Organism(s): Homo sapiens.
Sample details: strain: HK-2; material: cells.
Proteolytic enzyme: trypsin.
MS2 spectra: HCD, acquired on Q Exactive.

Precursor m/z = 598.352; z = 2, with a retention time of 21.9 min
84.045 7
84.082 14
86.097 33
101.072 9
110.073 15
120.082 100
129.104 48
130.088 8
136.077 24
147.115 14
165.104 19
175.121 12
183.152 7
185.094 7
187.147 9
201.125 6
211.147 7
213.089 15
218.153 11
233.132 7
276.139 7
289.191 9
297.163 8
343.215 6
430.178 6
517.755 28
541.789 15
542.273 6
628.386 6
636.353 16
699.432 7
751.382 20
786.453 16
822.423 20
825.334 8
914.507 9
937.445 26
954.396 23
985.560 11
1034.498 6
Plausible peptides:
#1 LPAQSAATLPAR (95%)
Mods: none
Chemical formula: C52H90N16O16
Matched intensity: 21%
Bond coverage: 7 of 11
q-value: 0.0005
Protein: Spectrin beta chain, non-erythrocytic 1 (SPTBN1, Q01082)
Species: Homo sapiens
Observed mass: 1194.689 Da
Peptide ends: one end was not made by the enzyme
Residues whose order the peaks leave open: L1-P2, A7-L9, P10-A11
Fragment assignments:
* 84.045 = immonium Q-NH3
* 86.097 = immonium L/I
* 101.072 = immonium Q
* 175.121 = y1
* 183.152 = a2
* 211.147 = b2
* 343.215 = y3
* 628.386 = y6
* 699.432 = y7
* 786.453 = y8
* 914.507 = y9
* 985.560 = y10